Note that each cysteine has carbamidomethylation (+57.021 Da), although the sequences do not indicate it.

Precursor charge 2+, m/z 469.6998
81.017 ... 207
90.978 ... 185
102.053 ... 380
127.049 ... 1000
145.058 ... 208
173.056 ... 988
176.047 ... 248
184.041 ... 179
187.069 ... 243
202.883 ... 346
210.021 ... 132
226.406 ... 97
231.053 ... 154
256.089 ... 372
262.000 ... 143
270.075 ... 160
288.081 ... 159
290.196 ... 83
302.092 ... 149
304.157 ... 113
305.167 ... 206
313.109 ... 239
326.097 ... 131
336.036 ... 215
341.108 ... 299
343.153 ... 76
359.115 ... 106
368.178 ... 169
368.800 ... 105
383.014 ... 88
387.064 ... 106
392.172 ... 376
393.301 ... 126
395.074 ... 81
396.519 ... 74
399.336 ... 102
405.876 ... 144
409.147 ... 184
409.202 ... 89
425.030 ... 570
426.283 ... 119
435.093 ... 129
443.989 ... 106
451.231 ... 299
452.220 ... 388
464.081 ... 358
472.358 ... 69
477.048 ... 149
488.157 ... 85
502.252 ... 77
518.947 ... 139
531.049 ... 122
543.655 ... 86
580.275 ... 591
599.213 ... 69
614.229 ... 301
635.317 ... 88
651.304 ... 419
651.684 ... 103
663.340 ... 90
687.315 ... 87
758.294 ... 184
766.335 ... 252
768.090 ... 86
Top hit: GDDAEFER, probability 99%
Modifications: none | Elemental formula: C38H55N11O17 | Monoisotopic mass: 937.3777 Da | Matched intensity: 27% | Bond coverage: 5 of 7 | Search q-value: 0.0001 | Observed mass: 937.385 Da | Order not shown by the fragments: G1-D2, E7-R8
Identified fragments:
145.058	a2
173.056	b2
270.075	b3-H2O
288.081	b3
304.157	y2
341.108	b4-H2O
359.115	b4
451.231	y3
488.157	b5
580.275	y4
651.304	y5
766.335	y6

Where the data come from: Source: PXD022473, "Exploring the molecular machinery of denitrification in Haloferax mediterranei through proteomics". Organism: Haloferax mediterranei ATCC 33500. Sample details: strain: R-4 (ATCC 33500); material: membrane fraction (detergent micelles); genotype: wild type; treatment: anaerobic with 50 mM nitrate (denitrifying); time: 6 days anaerobic incubation; medium: 20% salt water with 0.5% yeast extract; extract: Triton X-100 solubilised membrane proteins; method: reversed-phase peptide LC, positive ESI QTOF, Auto MS/MS. Enzyme: trypsin. The data were collected using CID fragmentation.